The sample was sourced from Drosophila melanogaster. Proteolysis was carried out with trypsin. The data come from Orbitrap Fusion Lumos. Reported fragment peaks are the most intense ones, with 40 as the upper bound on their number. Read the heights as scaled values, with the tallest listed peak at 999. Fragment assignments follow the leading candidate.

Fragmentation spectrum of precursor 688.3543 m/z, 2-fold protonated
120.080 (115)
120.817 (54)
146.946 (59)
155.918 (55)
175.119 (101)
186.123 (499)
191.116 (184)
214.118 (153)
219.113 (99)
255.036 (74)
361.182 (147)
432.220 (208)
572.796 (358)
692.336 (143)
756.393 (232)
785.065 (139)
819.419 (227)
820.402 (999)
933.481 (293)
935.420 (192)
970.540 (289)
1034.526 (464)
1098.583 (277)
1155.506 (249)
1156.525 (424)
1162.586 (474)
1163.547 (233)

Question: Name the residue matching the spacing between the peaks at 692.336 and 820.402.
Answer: The residue mass of glutamine (Q) is 128.059, which matches the gap of 128.066.

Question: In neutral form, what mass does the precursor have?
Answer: A neutral mass of 1374.694 Da follows from (m/z − 1.00728) × 2.

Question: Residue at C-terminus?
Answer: Arginine [R].

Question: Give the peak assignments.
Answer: y1 175.119; y3 361.182; y4 432.220; y6 692.336; y7 820.402; y8 933.481; y9 1034.526; y10 1162.586; b2 214.118; y7-CH4SO 756.393; y10-CH4SO 1098.583; y10-H2O^2+ 572.796; a2 186.123

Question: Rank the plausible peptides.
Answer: NVQTLQM[+15.9949]IAGER 99%

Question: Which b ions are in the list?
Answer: b2.

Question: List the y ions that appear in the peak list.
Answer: y1, y3, y4, y6, y7, y8, y9 and y10.

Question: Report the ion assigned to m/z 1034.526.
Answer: Ion: y9. m/z: 1034.526. Corresponds to the last 9 residues (TLQMIAGER), charge 1+.

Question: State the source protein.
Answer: THO complex protein 7 (thoc7, Q8IRJ8), residues 83 to 94.